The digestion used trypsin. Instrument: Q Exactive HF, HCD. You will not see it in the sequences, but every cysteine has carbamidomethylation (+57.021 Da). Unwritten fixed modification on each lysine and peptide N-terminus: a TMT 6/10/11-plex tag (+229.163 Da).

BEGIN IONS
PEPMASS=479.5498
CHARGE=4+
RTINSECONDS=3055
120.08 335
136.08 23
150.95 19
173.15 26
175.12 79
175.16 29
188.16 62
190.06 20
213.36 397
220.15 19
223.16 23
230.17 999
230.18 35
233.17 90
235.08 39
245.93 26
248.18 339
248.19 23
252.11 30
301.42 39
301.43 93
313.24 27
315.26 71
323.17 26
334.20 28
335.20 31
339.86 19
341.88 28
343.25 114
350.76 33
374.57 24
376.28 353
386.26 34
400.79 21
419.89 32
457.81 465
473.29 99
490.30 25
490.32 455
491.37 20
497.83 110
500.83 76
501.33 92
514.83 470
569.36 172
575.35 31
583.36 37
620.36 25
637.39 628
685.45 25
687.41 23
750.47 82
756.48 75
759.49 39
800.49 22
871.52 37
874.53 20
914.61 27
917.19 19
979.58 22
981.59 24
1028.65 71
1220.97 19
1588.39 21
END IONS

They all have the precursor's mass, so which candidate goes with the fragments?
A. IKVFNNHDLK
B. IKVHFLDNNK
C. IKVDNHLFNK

Candidate C. Matched b and y fragment ions: 3 for A, 4 for B and 11 for C.

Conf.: 99%
Fragment ions:
120.08: imm(F)
230.17: intact tag
252.11: internal NH
315.26: a1+
343.25: b1+
350.76: b2++
376.28: y1+
457.81: b4++
473.29: y2-NH3+
490.32: y2+
514.83: b5++
583.36: b6++
620.36: y3-NH3+
637.39: y3+
750.47: y4+
914.61: b4+
1028.65: b5+